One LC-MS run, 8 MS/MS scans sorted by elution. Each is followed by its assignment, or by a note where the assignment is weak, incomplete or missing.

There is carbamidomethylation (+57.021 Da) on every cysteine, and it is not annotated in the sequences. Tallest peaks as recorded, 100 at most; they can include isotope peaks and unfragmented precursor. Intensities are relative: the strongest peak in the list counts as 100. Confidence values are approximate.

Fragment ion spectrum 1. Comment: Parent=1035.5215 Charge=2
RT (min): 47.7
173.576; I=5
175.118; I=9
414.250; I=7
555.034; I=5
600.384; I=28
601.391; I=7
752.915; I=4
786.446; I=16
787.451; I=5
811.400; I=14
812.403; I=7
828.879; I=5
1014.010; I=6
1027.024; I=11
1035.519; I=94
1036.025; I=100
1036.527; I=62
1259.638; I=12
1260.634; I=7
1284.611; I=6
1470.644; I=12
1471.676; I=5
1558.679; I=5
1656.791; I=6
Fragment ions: 175.12 y1, 414.25 b4, 600.38 y5, 601.39 y5 isotope, 786.45 y7, 787.45 y7 isotope, 811.40 b8, 812.40 b8 isotope, 1027.02 precursor-NH3++, 1035.52 precursor++, 1036.03 precursor++ isotope, 1036.53 precursor++ 2nd isotope, 1259.64 y11, 1260.63 y11 isotope, 1284.61 b12, 1470.64 b14, 1471.68 y13-NH3, 1656.79 y15
Candidate peptides:
1) GTVRPANDFNPDADAK(+42.01)ALR [0.90]

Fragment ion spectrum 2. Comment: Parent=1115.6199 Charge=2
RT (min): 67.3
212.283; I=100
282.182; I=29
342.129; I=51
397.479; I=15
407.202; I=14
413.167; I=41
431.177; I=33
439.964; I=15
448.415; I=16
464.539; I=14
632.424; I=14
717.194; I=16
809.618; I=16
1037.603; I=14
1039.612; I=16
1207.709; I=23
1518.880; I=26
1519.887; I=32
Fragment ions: 282.18 internal-APL, 342.13 b3-H2O, 413.17 b4-H2O, 431.18 b4, 1039.61 y9, 1207.71 y11, 1518.88 y14, 1519.89 y14 isotope
Candidate peptides:
1) (+42.01)-SETAPLAPTIPAPAEK(+42.01)TPVKK [0.25]
2) (+42.01)-SETAPLAPTIPAPAEKTPVK(+42.01)K [0.20]
3) (+42.01)-SETAPLAPTIPAPAEKTPVKK(+42.01) [0.15]
4) other [0.40]
Localization is not certain.

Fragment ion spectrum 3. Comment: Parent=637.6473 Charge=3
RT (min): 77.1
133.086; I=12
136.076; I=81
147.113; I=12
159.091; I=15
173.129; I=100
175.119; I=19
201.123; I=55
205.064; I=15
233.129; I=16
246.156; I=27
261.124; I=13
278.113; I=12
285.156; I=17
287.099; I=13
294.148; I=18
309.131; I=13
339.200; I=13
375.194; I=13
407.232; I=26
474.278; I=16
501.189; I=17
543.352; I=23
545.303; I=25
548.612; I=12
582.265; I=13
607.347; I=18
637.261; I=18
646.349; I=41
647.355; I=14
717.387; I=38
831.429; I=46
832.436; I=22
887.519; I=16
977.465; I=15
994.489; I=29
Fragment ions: 136.08 Imm-Y, 175.12 y1, 246.16 y2, 278.11 internal-YN, 287.10 internal-DGN, 375.19 y3, 501.19 b5, 545.30 y4, 646.35 y5, 647.36 y5 isotope, 717.39 y6, 831.43 y7, 832.44 y7 isotope, 977.47 y8-NH3, 994.49 y8
Candidate peptides:
1) VDGNDVFAVYNATK(+42.01)EAR [0.99]

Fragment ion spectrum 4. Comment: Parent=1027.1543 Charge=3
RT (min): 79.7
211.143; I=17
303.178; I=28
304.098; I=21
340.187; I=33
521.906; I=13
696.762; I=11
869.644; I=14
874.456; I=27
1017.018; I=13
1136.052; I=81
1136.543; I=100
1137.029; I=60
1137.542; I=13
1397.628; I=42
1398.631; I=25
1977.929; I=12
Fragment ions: 211.14 internal-PI, 303.18 y3, 340.19 internal-PIE, 1136.05 y19++, 1397.63 y12, 1398.63 y12 isotope, 1977.93 y16
Candidate peptides:
1) EGAPIEPDPPVSHWK(+42.01)PEAVQYYEDGAR [0.60]
2) other [0.40]

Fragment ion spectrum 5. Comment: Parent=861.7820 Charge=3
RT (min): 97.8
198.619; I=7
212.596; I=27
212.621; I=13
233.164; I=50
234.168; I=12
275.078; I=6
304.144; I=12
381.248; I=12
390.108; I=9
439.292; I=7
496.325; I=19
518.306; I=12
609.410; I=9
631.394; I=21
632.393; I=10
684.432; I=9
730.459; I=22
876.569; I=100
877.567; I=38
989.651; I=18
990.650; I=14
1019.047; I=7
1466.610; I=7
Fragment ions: 233.16 a2, 234.17 a2 isotope, 381.25 internal-LPK(+42.01), 390.11 internal-DCN, 496.33 y4, 518.31 internal-PK(+42.01)LH, 609.41 y5, 631.39 internal-PK(+42.01)LHI, 632.39 internal-PK(+42.01)LHI isotope, 730.46 internal-PK(+42.01)LHIV, 876.57 y7, 877.57 y7 isotope, 989.65 y8, 990.65 y8 isotope, 1019.05 y17++
Candidate peptides:
1) FLDGNEMTLADCNLLPK(+42.01)LHIVK [0.60]
2) other [0.40]

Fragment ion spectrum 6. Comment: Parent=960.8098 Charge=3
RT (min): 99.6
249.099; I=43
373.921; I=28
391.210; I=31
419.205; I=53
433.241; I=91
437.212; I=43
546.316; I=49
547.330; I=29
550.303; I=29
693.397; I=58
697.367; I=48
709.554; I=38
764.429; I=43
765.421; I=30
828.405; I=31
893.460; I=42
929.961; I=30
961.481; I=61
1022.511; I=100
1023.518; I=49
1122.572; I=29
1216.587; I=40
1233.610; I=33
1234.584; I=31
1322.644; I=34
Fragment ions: 249.10 b2-H2O, 419.21 b4-H2O, 433.24 y4, 437.21 b4, 546.32 y5, 550.30 b5, 693.40 y6, 697.37 b6, 764.43 y7, 828.41 b7, 893.46 y8, 929.96 b17++, 1022.51 y9, 1023.52 y9 isotope, 1216.59 b11, 1322.64 y12
Candidate peptides:
1) EHGLIFMETSAK(+42.01)TASNVEEAFINTAK [0.90]

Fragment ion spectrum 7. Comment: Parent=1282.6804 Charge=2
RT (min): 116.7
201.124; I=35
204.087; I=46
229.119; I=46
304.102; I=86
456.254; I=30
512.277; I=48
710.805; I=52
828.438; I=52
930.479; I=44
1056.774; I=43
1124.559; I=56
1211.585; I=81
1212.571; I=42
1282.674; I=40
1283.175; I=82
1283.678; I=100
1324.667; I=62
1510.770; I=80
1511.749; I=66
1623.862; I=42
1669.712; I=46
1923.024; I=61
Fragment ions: 201.12 a2, 229.12 b2, 512.28 b5-H2O, 828.44 b9, 930.48 y10, 1124.56 y12, 1211.59 y13, 1324.67 y14, 1510.77 y15, 1623.86 y16
Candidate peptides:
1) DLVTTLGGALLWLSGHAGTQAQGAAR [0.90]

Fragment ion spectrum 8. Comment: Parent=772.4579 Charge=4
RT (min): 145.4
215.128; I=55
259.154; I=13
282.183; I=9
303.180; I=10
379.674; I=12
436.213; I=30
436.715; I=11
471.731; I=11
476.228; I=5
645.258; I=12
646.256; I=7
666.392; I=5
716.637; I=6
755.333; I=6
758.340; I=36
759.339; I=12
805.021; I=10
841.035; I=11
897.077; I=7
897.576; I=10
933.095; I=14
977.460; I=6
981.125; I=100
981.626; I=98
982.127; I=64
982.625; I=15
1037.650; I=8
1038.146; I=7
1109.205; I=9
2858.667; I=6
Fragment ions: 282.18 internal-ALP, 645.26 b6, 646.26 b6 isotope, 758.34 b7, 759.34 b7 isotope, 805.02 y14++, 897.08 y16++, 897.58 y16++ isotope, 981.13 y18++, 981.63 y18++ isotope, 982.13 y18++ 2nd isotope, 982.63 y18++ 3rd isotope
Candidate peptides:
1) M(+15.99)EAPAELLAALPALATALALLLAWLLVRR [0.60]
2) other [0.40]

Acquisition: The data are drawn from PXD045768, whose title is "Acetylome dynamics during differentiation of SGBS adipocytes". Species: Homo sapiens. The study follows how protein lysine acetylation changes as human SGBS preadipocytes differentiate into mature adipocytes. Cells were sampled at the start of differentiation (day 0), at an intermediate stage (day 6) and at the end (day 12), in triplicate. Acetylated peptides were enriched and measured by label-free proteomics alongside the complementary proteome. Recorded for this sample: strain: SGBS; material: differentiating adipocytes (cells); treatment: adipogenic differentiation; extract: acetyl-lysine immunoaffinity enriched peptides. Digestion was done with trypsin. The mass spectrometer used for acquisition was Q Exactive HF.